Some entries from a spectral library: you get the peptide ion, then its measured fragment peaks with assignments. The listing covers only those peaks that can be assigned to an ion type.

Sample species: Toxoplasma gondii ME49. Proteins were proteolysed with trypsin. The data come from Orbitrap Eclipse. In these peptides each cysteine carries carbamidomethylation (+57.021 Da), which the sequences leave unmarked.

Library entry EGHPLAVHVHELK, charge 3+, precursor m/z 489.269
102.055 15 a1
110.071 100 immonium H
129.102 38 y1-H2O
130.086 28 y1-NH3
147.113 38 y1
260.197 22 y2
282.181 16 PLA internal
306.120 24 b3-H2O
324.131 28 b3
366.178 8 VHE internal
371.232 8 y3-H2O
503.236 7 HVHE internal
518.310 10 PLAVH internal
526.299 24 y4
571.839 16 y10++
572.341 21 y10++ M+1
587.298 10 b6-H2O
625.371 16 y5
704.382 19 b7
762.421 35 y6
932.544 10 y8
Confidence in the match: 99%

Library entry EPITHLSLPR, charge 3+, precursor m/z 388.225
84.044 8 immonium E-H2O
86.096 42 immonium L/I
110.071 41 immonium H
158.093 5 y1-NH3
173.129 3 LS-CO internal
175.119 25 y1
187.145 5 IT-CO internal
201.124 17 LS internal
209.092 31 b2-H2O
211.119 7 TH-CO internal
215.139 4 IT internal
221.104 6 TH-H2O internal
223.156 14 HL-CO internal
239.114 48 TH internal
251.151 13 HL internal
255.146 32 y2-NH3
272.172 29 y2
334.188 6 ITH-H2O internal
352.199 18 ITH internal
352.715 4 y6-H2O++
361.720 36 y6++
368.230 3 y3-NH3
385.256 10 y3
403.239 5 y7-H2O++
412.244 13 y7++
412.745 14 y7++ M+1
439.230 3 THLS internal
468.786 3 y8++
472.289 86 y4
560.283 5 b5-H2O
567.360 6 y5-H2O
585.372 100 y5
722.431 15 y6
823.477 8 y7
Confidence in the match: 99%